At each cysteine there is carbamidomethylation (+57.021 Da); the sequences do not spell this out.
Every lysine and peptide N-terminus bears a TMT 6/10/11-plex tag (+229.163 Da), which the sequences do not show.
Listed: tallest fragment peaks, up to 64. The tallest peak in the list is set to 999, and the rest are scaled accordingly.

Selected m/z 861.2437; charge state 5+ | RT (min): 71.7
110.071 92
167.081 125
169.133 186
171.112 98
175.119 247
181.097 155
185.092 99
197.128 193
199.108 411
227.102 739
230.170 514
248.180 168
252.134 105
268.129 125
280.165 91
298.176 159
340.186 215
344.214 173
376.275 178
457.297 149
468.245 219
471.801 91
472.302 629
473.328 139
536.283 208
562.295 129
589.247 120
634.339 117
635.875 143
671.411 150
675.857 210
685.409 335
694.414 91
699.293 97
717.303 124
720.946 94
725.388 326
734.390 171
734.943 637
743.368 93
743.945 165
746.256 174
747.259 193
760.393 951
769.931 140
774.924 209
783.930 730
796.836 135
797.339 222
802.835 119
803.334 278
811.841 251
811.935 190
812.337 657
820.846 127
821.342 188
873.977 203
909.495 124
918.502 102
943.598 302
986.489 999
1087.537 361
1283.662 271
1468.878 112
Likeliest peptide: SSVKT[Phospho]PETVVPTAPELQPSTSTDQPVTPEPTSQATR
Certainty: 60%
Alternatives: SS[Phospho]VKTPETVVPTAPELQPSTSTDQPVTPEPTSQATR [15%]; S[Phospho]SVKTPETVVPTAPELQPSTSTDQPVTPEPTSQATR [15%]
Same sequence; the site is what is uncertain.
Source protein: Mediator of DNA damage checkpoint protein 1 (MDC1, Q14676)
Identified fragments (best match):
m/z 167.081: int(PS-H2O)
m/z 169.133: int(VP-CO)
m/z 171.112: int(PT-CO)
m/z 175.119: y1
m/z 181.097: int(PT-H2O)
m/z 185.092: int(PS)
m/z 197.128: int(VP)
m/z 199.108: int(PT)
m/z 227.102: int(PE)
m/z 230.170: whole tag
m/z 280.165: int(VPT-H2O)
m/z 298.176: int(VPT)
m/z 340.186: int(PEL)
m/z 468.245: int(PELQ)
m/z 472.302: b5-H3PO4(2+)
m/z 562.295: y5
m/z 589.247: int(PSTSTD)
m/z 634.339: b7(2+)
m/z 635.875: b8-H3PO4(2+)
m/z 675.857: b8-H2O(2+)
m/z 685.409: b9-H3PO4(2+)
m/z 725.388: b9-H2O(2+)
m/z 734.390: b9(2+)
m/z 734.943: b10-H3PO4(2+)
m/z 743.368: y7-NH3
m/z 760.393: y7
m/z 774.924: b10-H2O(2+)
m/z 783.930: b10(2+)
m/z 873.977: b12-H2O(2+)
m/z 909.495: b13-H2O(2+)
m/z 918.502: b13(2+)
m/z 943.598: b5-H3PO4
m/z 986.489: y9
m/z 1087.537: y10
m/z 1283.662: y12
m/z 1468.878: b10-H3PO4

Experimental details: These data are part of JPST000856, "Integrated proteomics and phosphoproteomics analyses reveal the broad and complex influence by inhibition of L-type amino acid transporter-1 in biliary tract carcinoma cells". Source organism: Homo sapiens. Experimental condition: strain: HuCCT1; material: biliary tract cancer cells; extract: IMAC phosphopeptide enrichment. Peptides were generated by digestion with trypsin. MS/MS acquired on Q Exactive.